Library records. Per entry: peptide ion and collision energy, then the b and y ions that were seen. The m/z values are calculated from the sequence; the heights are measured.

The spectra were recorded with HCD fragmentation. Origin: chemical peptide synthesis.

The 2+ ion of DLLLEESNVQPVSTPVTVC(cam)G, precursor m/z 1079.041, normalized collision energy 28
{229.118, 8} [b2]
{236.070, 97} [y2]
{335.138, 19} [y3]
{342.202, 21} [b3]
{455.286, 12} [b4]
{584.329, 16} [b5]
{632.307, 94} [y6]
{713.372, 18} [b6]
{733.355, 15} [y7]
{800.404, 15} [b7]
{820.387, 12} [y8]
{914.447, 16} [b8]
{1013.515, 100} [b9]
{1016.508, 77} [y10]
{1141.573, 29} [b10]
{1144.567, 20} [y11]

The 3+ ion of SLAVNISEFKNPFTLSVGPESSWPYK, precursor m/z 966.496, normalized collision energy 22
{147.113, 2} [y1]
{201.123, 8} [b2]
{272.160, 17} [b3]
{310.176, 2} [y2]
{371.229, 11} [b4]
{407.229, 32} [y3]
{485.272, 7} [b5]
{497.237, 11} [y8²⁺]
{525.748, 5} [y9²⁺]
{575.282, 5} [y10²⁺]
{593.308, 6} [y4]
{598.356, 15} [b6]
{602.322, 2} [b11²⁺]
{618.798, 4} [y11²⁺]
{650.848, 3} [b12²⁺]
{675.340, 4} [y12²⁺]
{680.340, 3} [y5]
{685.388, 3} [b7]
{724.383, 4} [b13²⁺]
{725.864, 2} [y13²⁺]
{767.372, 5} [y6]
{774.906, 16} [b14²⁺]
{814.430, 6} [b8]
{831.448, 9} [b15²⁺]
{847.925, 5} [y15²⁺]
{874.965, 10} [b16²⁺]
{904.946, 1} [y16²⁺]
{924.499, 3} [b17²⁺]
{953.009, 9} [b18²⁺]
{961.499, 8} [b9]
{968.994, 2} [y17²⁺]
{993.468, 47} [y8]
{1042.528, 3} [y18²⁺]
{1050.489, 100} [y9]
{1089.594, 3} [b10]
{1107.049, 2} [y19²⁺]
{1149.557, 17} [y10]
{1150.565, 22} [y20²⁺]
{1203.637, 8} [b11]
{1207.107, 3} [y21²⁺]
{1236.589, 19} [y11]
{1246.129, 1} [b23²⁺]
{1264.129, 8} [y22²⁺]
{1313.663, 2} [y23²⁺]
{1349.182, 2} [y24²⁺]
{1349.674, 10} [y12]
{1447.758, 3} [b13]
{1450.721, 6} [y13]
{1548.806, 1} [b14]
{1661.890, 2} [b15]
{1748.922, 1} [b16]

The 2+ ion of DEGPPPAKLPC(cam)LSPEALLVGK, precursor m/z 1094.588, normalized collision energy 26
{204.134, 38} [y2]
{302.098, 7} [b3]
{303.203, 47} [y3]
{399.151, 20} [b4]
{416.287, 37} [y4]
{496.204, 11} [b5]
{529.371, 18} [y5]
{600.408, 18} [y6]
{664.294, 8} [b7]
{681.840, 6} [b13²⁺]
{792.389, 36} [b8]
{794.887, 19} [b15²⁺]
{826.503, 32} [y8]
{830.406, 85} [b16²⁺]
{886.948, 88} [b17²⁺]
{895.516, 12} [y17²⁺]
{905.473, 100} [b9]
{913.535, 16} [y9]
{943.490, 59} [b18²⁺]
{972.553, 90} [y19²⁺]
{993.024, 30} [b19²⁺]
{1021.535, 11} [b20²⁺]
{1037.074, 56} [y20²⁺]
{1162.556, 9} [b11]
{1275.640, 18} [b12]
{1283.703, 97} [y12]
{1362.672, 44} [b13]
{1396.787, 32} [y13]
{1524.882, 10} [y14]
{1588.768, 11} [b15]
{1659.805, 9} [b16]
{1692.972, 13} [y16]
{1772.889, 13} [b17]
{1885.973, 12} [b18]
{1985.041, 11} [b19]

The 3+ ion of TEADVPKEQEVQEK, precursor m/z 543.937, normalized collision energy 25
{147.113, 1} [y1]
{231.098, 27} [b2]
{276.155, 1} [y2]
{302.135, 3} [b3]
{371.193, 1} [b7²⁺]
{380.695, 1} [y6²⁺]
{404.214, 1} [y3]
{417.162, 2} [b4]
{435.714, 1} [b8²⁺]
{445.217, 1} [y7²⁺]
{499.743, 1} [b9²⁺]
{503.282, 1} [y4]
{509.264, 1} [y8²⁺]
{516.230, 1} [b5]
{557.791, 30} [y9²⁺]
{564.264, 1} [b10²⁺]
{607.325, 10} [y10²⁺]
{613.799, 1} [b11²⁺]
{632.325, 1} [y5]
{664.838, 16} [y11²⁺]
{700.357, 100} [y12²⁺]
{760.384, 1} [y6]
{764.878, 8} [y13²⁺]
{870.420, 1} [b8]
{889.426, 1} [y7]
{1017.521, 1} [y8]
{1114.574, 2} [y9]
{1127.521, 1} [b10]

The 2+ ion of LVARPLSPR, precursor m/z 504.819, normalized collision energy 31
{175.119, 45} [y1]
{213.160, 34} [b2]
{272.172, 13} [y2]
{284.197, 6} [b3]
{285.174, 4} [y5²⁺]
{363.224, 5} [y6²⁺]
{440.298, 33} [b4]
{569.341, 100} [y5]
{737.467, 51} [b7]

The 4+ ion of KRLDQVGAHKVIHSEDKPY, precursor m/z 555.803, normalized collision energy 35
{182.081, 17} [y1]
{257.161, 8} [b4²⁺]
{279.134, 100} [y2]
{285.203, 3} [b2]
{290.171, 1} [b8³⁺]
{321.190, 7} [b5²⁺]
{369.669, 2} [y6²⁺]
{370.724, 9} [b6²⁺]
{378.556, 3} [b10³⁺]
{398.287, 1} [b3]
{399.235, 4} [b7²⁺]
{407.229, 8} [y3]
{411.579, 3} [b11³⁺]
{434.754, 4} [b8²⁺]
{438.198, 15} [y7²⁺]
{449.274, 1} [b12³⁺]
{451.570, 15} [y11³⁺]
{475.249, 5} [y12³⁺]
{494.256, 10} [y13³⁺]
{494.740, 4} [y8²⁺]
{494.960, 49} [b13³⁺]
{503.283, 14} [b9²⁺]
{513.314, 24} [b4]
{522.256, 8} [y4]
{523.971, 8} [b14³⁺]
{527.279, 5} [y14³⁺]
{566.985, 5} [b15³⁺]
{567.331, 23} [b10²⁺]
{569.965, 2} [y15³⁺]
{605.327, 20} [b16³⁺]
{608.322, 12} [y10²⁺]
{616.865, 12} [b11²⁺]
{641.373, 19} [b5]
{646.002, 1} [y17³⁺]
{648.025, 23} [b17³⁺]
{651.298, 5} [y5]
{673.407, 6} [b12²⁺]
{676.852, 8} [y11²⁺]
{680.376, 2} [b18³⁺]
{738.330, 17} [y6]
{740.881, 15} [y13²⁺]
{790.415, 2} [y14²⁺]
{797.463, 5} [b7]
{849.974, 2} [b15²⁺]
{868.500, 9} [b8]
{875.389, 5} [y7]
{907.487, 5} [b16²⁺]
{988.473, 2} [y8]
{1005.559, 1} [b9]
{1087.542, 2} [y9]
{1215.637, 1} [y10]

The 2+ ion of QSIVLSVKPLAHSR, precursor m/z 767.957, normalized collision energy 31
{175.119, 12} [y1]
{216.098, 24} [b2]
{262.151, 5} [y2]
{329.182, 41} [b3]
{399.210, 5} [y3]
{428.250, 24} [b4]
{454.277, 2} [y8²⁺]
{470.247, 7} [y4]
{497.793, 6} [y9²⁺]
{541.334, 3} [b5]
{554.335, 15} [y10²⁺]
{603.870, 20} [y11²⁺]
{628.366, 5} [b6]
{660.411, 13} [y12²⁺]
{680.384, 100} [y6]
{703.928, 11} [y13²⁺]
{808.479, 53} [y7]
{907.547, 28} [y8]
{994.579, 86} [y9]
{1107.663, 77} [y10]
{1206.732, 37} [y11]
{1319.816, 8} [y12]

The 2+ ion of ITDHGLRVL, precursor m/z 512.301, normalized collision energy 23
{132.102, 4} [y1]
{215.139, 14} [b2]
{231.170, 2} [y2]
{330.166, 4} [b3]
{347.722, 36} [y6²⁺]
{387.271, 6} [y3]
{397.219, 13} [b7²⁺]
{405.235, 55} [y7²⁺]
{446.754, 42} [b8²⁺]
{455.759, 100} [y8²⁺]
{467.225, 17} [b4]
{500.355, 5} [y4]
{524.246, 4} [b5]
{557.377, 40} [y5]
{637.330, 3} [b6]
{694.436, 16} [y6]
{793.432, 5} [b7]
{809.463, 33} [y7]
{910.510, 11} [y8]

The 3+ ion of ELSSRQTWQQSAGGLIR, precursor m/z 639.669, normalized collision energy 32
{175.119, 43} [y1]
{243.134, 14} [b2]
{458.309, 12} [y4]
{515.330, 60} [y5]
{586.367, 59} [y6]
{673.399, 100} [y7]
{794.421, 14} [y14²⁺]
{801.458, 69} [y8]
{837.937, 95} [y15²⁺]
{894.479, 13} [y16²⁺]
{929.516, 30} [y9]
{988.485, 15} [b8]
{1116.543, 15} [b9]

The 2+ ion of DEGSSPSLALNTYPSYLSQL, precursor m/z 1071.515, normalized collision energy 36
{132.102, 10} [y1]
{245.077, 55} [b2]
{260.160, 53} [y2]
{302.098, 32} [b3]
{347.193, 56} [y3]
{389.130, 13} [b4]
{460.277, 15} [y4]
{476.162, 16} [b5]
{623.340, 6} [y5]
{807.425, 100} [y7]
{844.368, 22} [b9]
{957.452, 12} [b10]
{970.488, 13} [y8]

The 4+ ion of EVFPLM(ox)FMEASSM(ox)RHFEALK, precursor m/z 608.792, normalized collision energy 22
{147.113, 1} [y1]
{229.118, 9} [b2]
{376.187, 1} [b3]
{567.269, 1} [y14³⁺]
{611.306, 1} [y10²⁺]
{616.281, 3} [y15³⁺]
{646.824, 3} [y11²⁺]
{653.976, 7} [y16³⁺]
{686.327, 100} [y17³⁺]
{711.346, 7} [y12²⁺]
{735.349, 49} [y18³⁺]
{776.866, 2} [y13²⁺]
{850.400, 5} [y14²⁺]
{923.918, 1} [y15²⁺]

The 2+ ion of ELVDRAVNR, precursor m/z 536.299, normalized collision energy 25
{175.119, 24} [y1]
{289.162, 48} [y2]
{308.188, 100} [y5²⁺]
{459.267, 13} [y4]
{471.778, 44} [y8²⁺]
{897.479, 33} [b8]

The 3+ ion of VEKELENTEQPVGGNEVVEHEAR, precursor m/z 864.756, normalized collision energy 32
{229.118, 14} [b2]
{246.156, 34} [y2]
{375.199, 12} [y3]
{512.258, 29} [y4]
{536.761, 12} [b9²⁺]
{598.786, 24} [y11²⁺]
{641.300, 33} [y5]
{696.847, 73} [y13²⁺]
{740.369, 57} [y6]
{839.437, 25} [y7]
{968.480, 15} [y8]
{1072.516, 12} [b9]
{1139.544, 20} [y10]
{1196.565, 100} [y11]
{1200.574, 33} [b10]
{1295.634, 21} [y12]
{1392.687, 71} [y13]